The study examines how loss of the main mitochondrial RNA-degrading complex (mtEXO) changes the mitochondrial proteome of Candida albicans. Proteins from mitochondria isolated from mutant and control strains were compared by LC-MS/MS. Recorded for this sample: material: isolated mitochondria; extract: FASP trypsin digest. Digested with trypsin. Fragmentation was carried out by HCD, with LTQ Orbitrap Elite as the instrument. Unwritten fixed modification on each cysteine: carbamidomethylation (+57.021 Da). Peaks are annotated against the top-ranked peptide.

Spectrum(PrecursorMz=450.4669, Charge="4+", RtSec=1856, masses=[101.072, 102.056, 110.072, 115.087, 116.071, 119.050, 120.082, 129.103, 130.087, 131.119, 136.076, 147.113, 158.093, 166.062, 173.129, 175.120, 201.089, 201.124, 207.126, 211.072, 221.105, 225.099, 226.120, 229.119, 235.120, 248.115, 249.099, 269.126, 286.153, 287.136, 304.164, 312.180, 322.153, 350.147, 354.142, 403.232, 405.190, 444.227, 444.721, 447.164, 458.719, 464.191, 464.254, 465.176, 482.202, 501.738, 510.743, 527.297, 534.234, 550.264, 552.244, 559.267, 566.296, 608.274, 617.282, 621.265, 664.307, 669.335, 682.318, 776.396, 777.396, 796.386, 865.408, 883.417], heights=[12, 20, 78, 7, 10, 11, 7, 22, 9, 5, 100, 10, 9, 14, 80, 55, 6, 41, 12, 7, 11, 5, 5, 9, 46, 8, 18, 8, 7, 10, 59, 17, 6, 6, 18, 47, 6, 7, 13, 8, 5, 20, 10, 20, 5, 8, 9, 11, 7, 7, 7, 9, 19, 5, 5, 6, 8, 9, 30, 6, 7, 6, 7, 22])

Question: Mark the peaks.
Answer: {"101.07": "immonium Q", "102.06": "immonium E", "110.07": "immonium H", "136.08": "immonium Y", "158.09": "y1-NH3+", "173.13": "a2+", "175.12": "y1+", "201.12": "b2+", "207.13": "PH-CO internal", "225.10": "HS internal", "229.12": "VE internal", "235.12": "PH internal", "286.15": "y2-H2O+", "287.14": "y2-NH3+", "304.16": "y2+", "322.15": "PHS internal", "350.15": "DPH internal", "354.14": "HTD internal", "403.23": "y3+", "458.72": "b8++", "482.20": "QHTD internal", "501.74": "y8-H2O++", "510.74": "y8++", "550.26": "b5-NH3+", "552.24": "PHSTE internal", "559.27": "y9++", "566.30": "y4+", "608.27": "b11-H2O++", "617.28": "b11++", "664.31": "b6-H2O+", "682.32": "b6+", "796.39": "y6+", "865.41": "y7-H2O+", "883.42": "y7+"}

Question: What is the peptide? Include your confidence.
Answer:
1. SLQHTDPHSTEYVER: very strong

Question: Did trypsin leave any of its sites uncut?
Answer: Missed sites: 0.

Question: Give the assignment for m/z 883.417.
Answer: Peak m/z 883.417 -> y7+: the last 7 residues (STEYVER), charge 1+.

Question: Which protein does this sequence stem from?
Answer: Eukaryotic translation initiation factor 3 subunit C (NIP1, Q5AML1), residues 383 to 397.

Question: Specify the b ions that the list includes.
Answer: b2, b6, b8 and b11.